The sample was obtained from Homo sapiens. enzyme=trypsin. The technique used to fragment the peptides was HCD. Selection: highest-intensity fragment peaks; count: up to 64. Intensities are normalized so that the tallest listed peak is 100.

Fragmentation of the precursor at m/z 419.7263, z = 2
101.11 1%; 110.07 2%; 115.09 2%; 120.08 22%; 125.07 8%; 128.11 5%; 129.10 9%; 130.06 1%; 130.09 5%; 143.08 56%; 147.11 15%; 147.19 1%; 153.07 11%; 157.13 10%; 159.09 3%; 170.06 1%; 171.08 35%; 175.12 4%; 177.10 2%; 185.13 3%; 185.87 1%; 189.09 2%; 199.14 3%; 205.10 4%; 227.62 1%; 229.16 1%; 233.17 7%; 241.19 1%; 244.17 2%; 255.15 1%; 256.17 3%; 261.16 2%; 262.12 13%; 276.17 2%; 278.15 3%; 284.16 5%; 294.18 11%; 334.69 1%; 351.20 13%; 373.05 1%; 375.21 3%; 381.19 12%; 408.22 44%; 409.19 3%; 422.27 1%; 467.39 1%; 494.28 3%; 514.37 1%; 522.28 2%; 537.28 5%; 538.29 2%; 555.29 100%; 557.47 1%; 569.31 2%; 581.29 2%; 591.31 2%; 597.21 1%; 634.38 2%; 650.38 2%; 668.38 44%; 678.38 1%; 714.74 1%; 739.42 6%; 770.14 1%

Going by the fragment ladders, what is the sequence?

Precursor at m/z 419.7263 and 2+, hence neutral mass 837.438 Da.

y series, reading in from the C-terminus, initial value water plus a proton (19.018):
y1 147.11: +128.09 = K
y2 294.18: +147.07 = F
y3 351.20: +57.02 = G
y4 408.22: +57.02 = G
y5 555.29: +147.07 = F
y6 668.38: +113.09 = L/I
y7 739.42: +71.04 = A
Interval from the last y ion to the full peptide (MH+): 99.03 = G with the terminal +42.01

b series, reading in from the N-terminus, initial value a proton (1.007):
b? 171.08: +170.07 = residues left unassigned
b? 284.16: +113.08 = L/I

The peptide comes out as [+42.0106]-GAIFGGFK, calculated mass 837.438 Da. The ladders do not distinguish L from I.

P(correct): 99%
Peaks accounted for: [(101.11, "imm K"), (120.08, "imm F"), (129.10, "y1-H2O"), (130.09, "y1-NH3"), (143.08, "a2"), (147.11, "y1"), (153.07, "b2-H2O"), (157.13, "internal AI-CO"), (171.08, "b2"), (177.10, "internal FG-CO"), (185.13, "internal AI"), (205.10, "internal FG"), (256.17, "a3"), (262.12, "internal FGG"), (276.17, "y2-H2O"), (278.15, "y5(2+)"), (284.16, "b3"), (294.18, "y2"), (334.69, "y6(2+)"), (351.20, "y3"), (408.22, "y4"), (409.19, "internal FGGF"), (555.29, "y5"), (668.38, "y6"), (739.42, "y7")]